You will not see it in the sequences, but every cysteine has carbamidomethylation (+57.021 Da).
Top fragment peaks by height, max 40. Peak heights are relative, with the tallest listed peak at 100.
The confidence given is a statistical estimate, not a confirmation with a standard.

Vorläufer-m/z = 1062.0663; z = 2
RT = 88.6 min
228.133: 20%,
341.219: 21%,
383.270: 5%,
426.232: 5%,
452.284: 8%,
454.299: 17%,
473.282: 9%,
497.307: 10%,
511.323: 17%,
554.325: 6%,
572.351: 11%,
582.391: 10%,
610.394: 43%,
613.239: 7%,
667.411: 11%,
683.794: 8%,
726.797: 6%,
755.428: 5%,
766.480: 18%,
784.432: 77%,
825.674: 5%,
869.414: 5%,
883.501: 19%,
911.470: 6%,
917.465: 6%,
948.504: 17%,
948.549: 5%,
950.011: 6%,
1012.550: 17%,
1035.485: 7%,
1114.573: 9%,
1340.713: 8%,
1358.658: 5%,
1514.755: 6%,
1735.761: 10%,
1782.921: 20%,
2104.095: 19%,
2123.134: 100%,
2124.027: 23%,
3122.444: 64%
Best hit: VQLIGVGVDETEVPDVINAR
ID confidence: firm
Precursor error: -4.2 ppm
Bonds covered: 12 of 19
Precursor neutral mass: 2122.118 Da
Identified fragments:
- 2123.134: prec
- 784.432: y7
- 610.394: b6
- 341.219: b3
- 1782.921: y17
- 228.133: b2
- 883.501: y8
- 766.480: b8
- 454.299: b4
- 1012.550: y9
- 511.323: b5
- 948.504: y18^2
- 667.411: b7
- 572.351: y5
- 473.282: y4

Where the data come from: Sample organism: Schizosaccharomyces pombe 927. Proteolysis: trypsin. Instrument: timsTOF Pro.